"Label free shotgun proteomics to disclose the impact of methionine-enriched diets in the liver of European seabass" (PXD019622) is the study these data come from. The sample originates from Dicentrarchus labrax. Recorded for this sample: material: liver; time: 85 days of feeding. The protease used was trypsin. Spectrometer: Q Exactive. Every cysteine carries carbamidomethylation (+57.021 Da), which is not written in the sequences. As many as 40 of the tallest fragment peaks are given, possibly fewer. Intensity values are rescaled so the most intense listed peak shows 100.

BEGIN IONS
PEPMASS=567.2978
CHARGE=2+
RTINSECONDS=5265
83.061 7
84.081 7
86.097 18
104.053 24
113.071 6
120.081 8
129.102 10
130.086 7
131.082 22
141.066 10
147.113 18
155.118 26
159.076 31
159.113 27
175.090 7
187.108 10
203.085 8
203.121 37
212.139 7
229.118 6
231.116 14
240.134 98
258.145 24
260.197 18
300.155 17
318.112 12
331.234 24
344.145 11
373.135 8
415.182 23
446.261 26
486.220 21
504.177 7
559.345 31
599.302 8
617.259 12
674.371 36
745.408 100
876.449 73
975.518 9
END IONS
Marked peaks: 147.113 is y1 +K; 260.197 is y2 +L; 331.234 is y3 +A; 446.261 is y4 +D; 559.345 is y5 +I; 674.371 is y6 +D; 745.408 is y7 +A; 876.449 is y8 +M; 975.518 is y9 +V; 159.076 is b2 +AS; 258.145 is b3 +V; 129.102 is y1-H2O; 130.086 is y1-NH3; 141.066 is b2-H2O; 240.134 is b3-H2O; 131.082 is a2; 159.113 is SV-CO internal; 175.090 is MA-CO internal; 187.108 is SV internal; 203.085 is MA internal; 203.121 is VM-CO internal; 229.118 is DI internal; 231.116 is VM internal; 300.155 is ADI internal; 318.112 is MAD internal; 344.145 is DID internal; 415.182 is ADID internal; 84.081 is immonium K-NH3; 86.097 is immonium L/I; 104.053 is immonium M
Plausible peptides:
* ASVMADIDALK: high, 99%
Monoisotopic mass: 1132.5798 Da | Matched intensity: 87% | Cleavages seen: 9 of 10 | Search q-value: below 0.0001 | Protein's organism: Dicentrarchus labrax | Measured neutral mass: 1132.581 Da | Order not fixed by the main ion series: A1-S2